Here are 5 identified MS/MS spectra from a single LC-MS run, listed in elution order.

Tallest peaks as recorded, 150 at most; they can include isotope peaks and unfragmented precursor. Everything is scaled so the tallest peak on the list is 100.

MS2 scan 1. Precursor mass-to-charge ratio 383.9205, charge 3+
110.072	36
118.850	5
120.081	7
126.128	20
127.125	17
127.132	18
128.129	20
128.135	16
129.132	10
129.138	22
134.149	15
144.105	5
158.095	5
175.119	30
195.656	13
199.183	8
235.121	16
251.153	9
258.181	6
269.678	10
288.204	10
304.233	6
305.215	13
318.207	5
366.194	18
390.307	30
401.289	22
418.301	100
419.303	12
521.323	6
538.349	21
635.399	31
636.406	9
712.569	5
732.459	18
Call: (tmtpro)-IPPHLLR (secure, 98%)
Backbone bonds with an ion: 6 of 6
Identified fragments:
175.12 → y_1 +R
288.20 → y_2 +L
401.29 → y_3 +L
538.35 → y_4 +H
269.68 → y_4(2+)
635.40 → y_5 +P
318.21 → y_5(2+)
732.46 → y_6 +P
418.30 → b_1 +(tmtpro)-I
158.10 → y_1-17
521.32 → y_4-17
390.31 → a_1
235.12 → internal-PH
251.15 → internal-HL
110.07 → imm. H
305.22 → tag ion
126.13 → reporter ion
127.13 → reporter ion
127.13 → reporter ion
128.13 → reporter ion
128.14 → reporter ion
129.13 → reporter ion
129.14 → reporter ion
134.15 → reporter ion
419.30 → b_1+i
636.41 → y_5+i

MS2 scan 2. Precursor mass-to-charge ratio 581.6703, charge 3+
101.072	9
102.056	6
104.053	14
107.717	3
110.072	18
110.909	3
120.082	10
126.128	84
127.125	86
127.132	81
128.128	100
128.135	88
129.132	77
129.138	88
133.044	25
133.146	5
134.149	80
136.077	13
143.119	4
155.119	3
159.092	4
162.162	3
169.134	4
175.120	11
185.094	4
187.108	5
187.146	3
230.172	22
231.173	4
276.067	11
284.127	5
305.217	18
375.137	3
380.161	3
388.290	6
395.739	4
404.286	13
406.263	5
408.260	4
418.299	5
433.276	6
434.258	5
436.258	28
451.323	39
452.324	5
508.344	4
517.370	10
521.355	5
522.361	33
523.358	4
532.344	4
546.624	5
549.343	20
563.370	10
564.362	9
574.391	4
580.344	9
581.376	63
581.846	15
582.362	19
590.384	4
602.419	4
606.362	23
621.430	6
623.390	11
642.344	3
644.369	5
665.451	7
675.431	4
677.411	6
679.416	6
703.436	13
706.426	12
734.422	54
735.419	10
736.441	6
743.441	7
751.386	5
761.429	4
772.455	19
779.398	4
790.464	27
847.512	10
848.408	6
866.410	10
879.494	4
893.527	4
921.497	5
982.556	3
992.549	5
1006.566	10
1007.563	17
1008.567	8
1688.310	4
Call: (tmtpro)-MIGQIC(cam)DVAK(tmtpro) (probable, 90%)
Backbone bonds with an ion: 8 of 9
Identified fragments:
451.32 → y_1 +K(tmtpro)
522.36 → y_2 +A
621.43 → y_3 +V
436.26 → b_1 +(tmtpro)-M
549.34 → b_2 +I
606.36 → b_3 +G
734.42 → b_4 +Q
847.51 → b_5 +I
992.55 → y_6-17
408.26 → a_1
706.43 → a_4
375.14 → internal-C(cam)DV
101.07 → imm. Q
104.05 → imm. M
133.04 → imm. C(cam)
305.22 → tag ion
126.13 → reporter ion
127.13 → reporter ion
127.13 → reporter ion
128.13 → reporter ion
128.14 → reporter ion
129.13 → reporter ion
129.14 → reporter ion
133.15 → reporter ion
134.15 → reporter ion
452.32 → y_1+i
735.42 → b_4+i

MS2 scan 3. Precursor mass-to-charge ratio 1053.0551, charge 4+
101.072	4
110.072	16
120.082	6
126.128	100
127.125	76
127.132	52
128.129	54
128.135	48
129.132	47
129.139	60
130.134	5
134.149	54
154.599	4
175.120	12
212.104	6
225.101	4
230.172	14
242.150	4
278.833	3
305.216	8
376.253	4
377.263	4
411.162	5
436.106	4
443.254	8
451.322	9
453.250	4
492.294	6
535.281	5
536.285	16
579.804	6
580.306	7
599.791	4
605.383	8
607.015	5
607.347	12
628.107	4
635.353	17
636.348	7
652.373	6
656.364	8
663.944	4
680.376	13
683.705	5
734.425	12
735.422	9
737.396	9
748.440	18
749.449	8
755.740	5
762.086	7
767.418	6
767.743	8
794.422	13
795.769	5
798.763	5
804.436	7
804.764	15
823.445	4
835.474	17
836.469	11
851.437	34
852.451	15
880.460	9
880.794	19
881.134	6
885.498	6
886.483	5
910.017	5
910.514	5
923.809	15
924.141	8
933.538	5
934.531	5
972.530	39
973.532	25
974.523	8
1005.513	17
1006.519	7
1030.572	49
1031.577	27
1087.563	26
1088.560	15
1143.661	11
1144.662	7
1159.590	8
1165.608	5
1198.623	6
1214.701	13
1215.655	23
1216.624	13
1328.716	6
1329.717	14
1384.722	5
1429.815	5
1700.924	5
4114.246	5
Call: (tmtpro)-AC(cam)VIHGTDLK(tmtpro)DFTSEQIDEILQNHTEIVFAR via the M+1 peak (probable, 90%)
Backbone bonds with an ion: 17 of 30
Identified fragments:
175.12 → y_1 +R
492.29 → y_4 +VFA
605.38 → y_5 +I
734.43 → y_6 +E
835.47 → y_7 +T
972.53 → y_8 +H
376.25 → b_1 +(tmtpro)-A
536.29 → b_2 +C(cam)
635.35 → b_3 +V
748.44 → b_4 +I
885.50 → b_5 +H
443.25 → b_5(2+)
579.80 → b_8(2+) +GTD
636.35 → b_9(2+) +L
910.02 → b_11(2+) +K(tmtpro)D
607.02 → b_11(3+)
804.44 → b_16(3+)
880.46 → b_18(3+) +ID
1384.72 → b_19(2+) +E
535.28 → y_9-17(2+)
974.52 → b_12-18(2+)
411.16 → internal-HGTD
101.07 → imm. Q
110.07 → imm. H
120.08 → imm. F
305.22 → tag ion
126.13 → reporter ion
127.13 → reporter ion
127.13 → reporter ion
128.13 → reporter ion
128.14 → reporter ion
129.13 → reporter ion
129.14 → reporter ion
130.13 → reporter ion
134.15 → reporter ion
580.31 → b_8(2+)+i
607.35 → b_11(3+)+i
735.42 → y_6+i
749.45 → b_4+i
804.76 → b_16(3+)+i
880.79 → b_18(3+)+i
881.13 → b_18(3+)+2i
910.51 → b_11(2+)+i
973.53 → y_8+i
Likely also present: (tmtpro)-GGGGFGGGPGPGGLQSGQTIALPAQGLIEFR (3+, m/z 1053.23): b_5 680.38, b_6 737.40, b_7 794.42, b_8 851.44, b_10 1005.51, y_9 1030.57, y_10 1143.66, b_12 1159.59, y_11 1214.70

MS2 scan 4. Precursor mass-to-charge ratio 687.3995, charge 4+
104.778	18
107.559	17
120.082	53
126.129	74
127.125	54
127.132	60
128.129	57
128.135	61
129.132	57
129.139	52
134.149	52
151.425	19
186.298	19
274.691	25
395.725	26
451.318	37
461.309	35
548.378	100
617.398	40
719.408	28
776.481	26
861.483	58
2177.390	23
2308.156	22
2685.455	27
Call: (tmtpro)-VEWAALVQAADTLNLAEVPK(tmtpro) (probable, 90%)
Backbone bonds with an ion: 5 of 19
Identified fragments:
451.32 → y_1 +K(tmtpro)
548.38 → y_2 +P
274.69 → y_2(2+)
776.48 → y_4 +EV
719.41 → b_3 +(tmtpro)-VEW
861.48 → b_5 +AA
126.13 → reporter ion
127.13 → reporter ion
127.13 → reporter ion
128.13 → reporter ion
128.14 → reporter ion
129.13 → reporter ion
129.14 → reporter ion
134.15 → reporter ion

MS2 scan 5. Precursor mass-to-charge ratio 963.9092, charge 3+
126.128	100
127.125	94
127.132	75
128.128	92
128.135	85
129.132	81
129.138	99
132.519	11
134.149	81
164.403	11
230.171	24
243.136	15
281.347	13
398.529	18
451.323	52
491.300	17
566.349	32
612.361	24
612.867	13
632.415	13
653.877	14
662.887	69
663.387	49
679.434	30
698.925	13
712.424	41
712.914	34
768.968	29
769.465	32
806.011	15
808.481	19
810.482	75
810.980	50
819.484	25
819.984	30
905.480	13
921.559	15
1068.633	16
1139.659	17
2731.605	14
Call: (tmtpro)-EK(tmtpro)DLETVLTLAFLEIDK(tmtpro) (secure, 99%)
Backbone bonds with an ion: 13 of 16
Identified fragments:
451.32 → y_1 +K(tmtpro)
566.35 → y_2 +D
679.43 → y_3 +I
808.48 → y_4 +E
921.56 → y_5 +L
1068.63 → y_6 +F
1139.66 → y_7 +A
491.30 → b_3(2+) +(tmtpro)-EK(tmtpro)D
612.36 → b_5(2+) +LE
662.89 → b_6(2+) +T
712.42 → b_7(2+) +V
768.97 → b_8(2+) +L
819.48 → b_9(2+) +T
653.88 → b_6-18(2+)
810.48 → b_9-18(2+)
243.14 → internal-LE
126.13 → reporter ion
127.13 → reporter ion
127.13 → reporter ion
128.13 → reporter ion
128.14 → reporter ion
129.13 → reporter ion
129.14 → reporter ion
134.15 → reporter ion
612.87 → b_5(2+)+i
663.39 → b_6(2+)+i
769.47 → b_8(2+)+i
810.98 → b_9-18(2+)+i
819.98 → b_9(2+)+i

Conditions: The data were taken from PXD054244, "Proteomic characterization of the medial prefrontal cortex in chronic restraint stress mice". Biological source: Mus musculus. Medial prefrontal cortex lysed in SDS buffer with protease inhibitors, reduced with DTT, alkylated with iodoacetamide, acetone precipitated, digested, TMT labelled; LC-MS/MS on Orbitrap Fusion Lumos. Sample details: material: medial prefrontal cortex. enzyme=trypsin. Acquisition was done on Orbitrap Fusion Lumos.